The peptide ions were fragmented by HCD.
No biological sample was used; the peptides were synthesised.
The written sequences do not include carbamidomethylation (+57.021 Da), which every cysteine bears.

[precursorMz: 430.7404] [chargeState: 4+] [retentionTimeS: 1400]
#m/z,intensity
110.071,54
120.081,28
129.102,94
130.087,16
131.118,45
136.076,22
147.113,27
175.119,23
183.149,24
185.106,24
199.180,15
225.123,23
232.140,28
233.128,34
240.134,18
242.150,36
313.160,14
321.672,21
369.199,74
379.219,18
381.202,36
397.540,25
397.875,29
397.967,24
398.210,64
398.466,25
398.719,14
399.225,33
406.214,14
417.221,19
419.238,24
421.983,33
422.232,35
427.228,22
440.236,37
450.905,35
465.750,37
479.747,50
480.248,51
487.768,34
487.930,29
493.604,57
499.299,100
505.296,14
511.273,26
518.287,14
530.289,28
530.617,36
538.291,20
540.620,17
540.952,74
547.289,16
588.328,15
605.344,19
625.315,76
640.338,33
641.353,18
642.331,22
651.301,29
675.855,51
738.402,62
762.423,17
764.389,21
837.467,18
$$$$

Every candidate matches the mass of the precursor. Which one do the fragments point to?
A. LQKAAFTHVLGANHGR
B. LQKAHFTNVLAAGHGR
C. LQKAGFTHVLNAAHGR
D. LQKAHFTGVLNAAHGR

Candidate C. Ion types: b and y; matched: 10 for A, 10 for B, 20 for C and 18 for D.

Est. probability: 99%
Ions assigned:
  175.119 y1+
  232.140 y2+
  369.199 y3+
  185.106 y3++
  440.236 y4+
  511.273 y5+
  625.315 y6+
  313.160 y6++
  738.402 y7+
  837.467 y8+
  419.238 y8++
  487.768 y9++
  538.291 y10++
  640.338 y12++
  427.228 y12+++
  675.855 y13++
  450.905 y13+++
  493.604 y14+++
  242.150 b2+
  605.344 b11++
  225.123 b2-NH3+
  110.071 imm H
  120.081 imm F